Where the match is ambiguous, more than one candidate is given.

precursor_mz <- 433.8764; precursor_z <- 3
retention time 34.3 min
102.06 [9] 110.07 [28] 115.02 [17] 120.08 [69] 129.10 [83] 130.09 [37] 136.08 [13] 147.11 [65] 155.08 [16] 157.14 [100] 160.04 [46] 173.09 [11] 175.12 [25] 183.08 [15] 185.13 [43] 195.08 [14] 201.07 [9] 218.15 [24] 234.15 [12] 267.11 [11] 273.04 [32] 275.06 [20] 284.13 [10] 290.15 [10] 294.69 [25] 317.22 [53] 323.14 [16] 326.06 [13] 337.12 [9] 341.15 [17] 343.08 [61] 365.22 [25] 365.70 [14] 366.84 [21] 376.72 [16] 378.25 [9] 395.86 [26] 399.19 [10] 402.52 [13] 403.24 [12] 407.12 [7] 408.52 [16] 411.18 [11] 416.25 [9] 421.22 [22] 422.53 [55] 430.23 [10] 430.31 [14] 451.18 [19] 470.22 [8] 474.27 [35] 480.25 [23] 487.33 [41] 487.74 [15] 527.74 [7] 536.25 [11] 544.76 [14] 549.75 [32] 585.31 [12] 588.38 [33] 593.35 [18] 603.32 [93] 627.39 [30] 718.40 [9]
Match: NPNDEHLDFAK
ID confidence: 0.99
Molecular formula: C56H82N16O20; Error: +14.0 ppm; Bonds covered: 8 of 10; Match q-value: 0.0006; Measured neutral mass: 1298.607 Da
Matched peaks: 102.06 [immonium E] | 110.07 [immonium H] | 120.08 [immonium F] | 129.10 [y1-H2O] | 130.09 [y1-NH3] | 147.11 [y1] | 195.08 [b2-NH3] | 218.15 [y2] | 365.22 [y3] | 365.70 [y6 2+] | 395.86 [y10 3+] | 421.22 [y7-H2O 2+] | 480.25 [y4] | 487.74 [y8 2+] | 536.25 [y9-NH3 2+] | 544.76 [y9 2+]

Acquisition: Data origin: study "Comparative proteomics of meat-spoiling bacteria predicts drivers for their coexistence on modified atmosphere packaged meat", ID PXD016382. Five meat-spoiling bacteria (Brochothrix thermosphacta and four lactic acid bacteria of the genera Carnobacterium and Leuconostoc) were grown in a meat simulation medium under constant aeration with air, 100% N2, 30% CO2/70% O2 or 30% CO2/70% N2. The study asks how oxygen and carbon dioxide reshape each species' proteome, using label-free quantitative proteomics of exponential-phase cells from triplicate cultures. Sample details: material: bacterial cells; medium: meat simulation medium; time: exponential growth phase. The proteins had been digested by trypsin. Precursors were fragmented using HCD; instrument: Q Exactive HF-X.